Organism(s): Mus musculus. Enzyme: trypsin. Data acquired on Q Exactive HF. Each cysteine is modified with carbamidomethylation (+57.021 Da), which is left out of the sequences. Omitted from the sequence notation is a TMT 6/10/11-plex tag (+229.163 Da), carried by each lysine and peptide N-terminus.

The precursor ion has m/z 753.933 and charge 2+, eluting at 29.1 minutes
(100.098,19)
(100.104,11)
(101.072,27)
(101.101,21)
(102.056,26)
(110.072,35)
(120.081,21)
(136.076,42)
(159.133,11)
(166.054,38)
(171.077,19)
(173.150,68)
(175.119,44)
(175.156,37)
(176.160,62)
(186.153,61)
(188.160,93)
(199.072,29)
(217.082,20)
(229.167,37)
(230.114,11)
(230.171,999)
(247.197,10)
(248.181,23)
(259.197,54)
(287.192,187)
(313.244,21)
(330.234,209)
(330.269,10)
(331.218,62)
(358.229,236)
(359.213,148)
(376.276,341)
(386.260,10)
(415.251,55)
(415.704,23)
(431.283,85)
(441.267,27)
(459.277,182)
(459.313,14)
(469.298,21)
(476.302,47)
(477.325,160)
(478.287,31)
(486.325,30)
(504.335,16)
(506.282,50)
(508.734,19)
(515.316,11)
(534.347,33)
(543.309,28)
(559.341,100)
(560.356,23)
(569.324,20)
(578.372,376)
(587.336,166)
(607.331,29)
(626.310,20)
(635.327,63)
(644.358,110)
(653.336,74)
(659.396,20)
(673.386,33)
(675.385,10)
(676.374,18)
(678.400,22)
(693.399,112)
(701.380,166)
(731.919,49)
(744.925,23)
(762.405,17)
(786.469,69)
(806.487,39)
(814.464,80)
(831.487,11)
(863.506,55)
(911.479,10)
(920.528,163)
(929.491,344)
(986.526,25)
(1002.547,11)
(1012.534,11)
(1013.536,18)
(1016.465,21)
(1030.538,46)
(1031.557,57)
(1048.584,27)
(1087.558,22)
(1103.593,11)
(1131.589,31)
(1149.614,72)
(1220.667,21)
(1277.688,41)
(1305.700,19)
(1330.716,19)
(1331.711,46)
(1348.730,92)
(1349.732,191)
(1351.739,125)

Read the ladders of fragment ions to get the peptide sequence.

For precursor m/z 753.933 and charge 2+: neutral mass 1505.851 Da.

The y series is read from the C-terminus and starts from water plus a proton (19.018):
y1 376.276: +357.258 = K(+229.16)
y2 477.325: +101.049 = T
y3 578.372: +101.047 = T
y4 693.399: +115.027 = D
y5 806.487: +113.088 = L/I
y6 863.506: +57.019 = G
y7 920.528: +57.022 = G
y8 1048.584: +128.056 = Q
y10 1220.667: +172.083 = perhaps A + T (order unknown)
Whole peptide (MH+) minus the last y ion: 286.19 = G with the terminal +229.16

The b series is read from the N-terminus and starts from a proton (1.007):
b1 287.192: +286.185 = G with the terminal +229.16
b2 358.229: +71.037 = A
b3 459.277: +101.048 = T
b4 587.336: +128.059 = Q
b5 644.358: +57.022 = G
b6 701.380: +57.022 = G
b7 814.464: +113.084 = L/I
b8 929.491: +115.027 = D
b9 1030.538: +101.047 = T
b10 1131.589: +101.051 = T
Subtract the last b ion from the whole peptide (MH+, less water): 357.26 = K(+229.16)

The peptide GATQGGLDTTK is the match, with a theoretical mass of 1505.846 Da. The masses do not tell L from I, so that choice is not read from the ladders.

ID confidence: 99%
Marked peaks:
101.07 immonium Q
199.07 int DT-H2O
217.08 int DT
230.11 int TQ
230.17 cleaved tag
259.20 a1
287.19 b1
330.23 a2
358.23 b2
376.28 y1
431.28 a3
441.27 b3-H2O
459.28 b3
459.31 y2-H2O
477.33 y2
559.34 a4
560.36 y3-H2O
569.32 b4-H2O
578.37 y3
587.34 b4
644.36 b5
673.39 a6
675.39 y4-H2O
676.37 y4-NH3
693.40 y4
701.38 b6
744.93 p-H2O^2
786.47 a7
806.49 y5
814.46 b7
863.51 y6
911.48 b8-H2O
920.53 y7
929.49 b8
1002.55 a9
1012.53 b9-H2O
1030.54 b9
1031.56 y8-NH3
1048.58 y8
1103.59 a10
1131.59 b10
1220.67 y10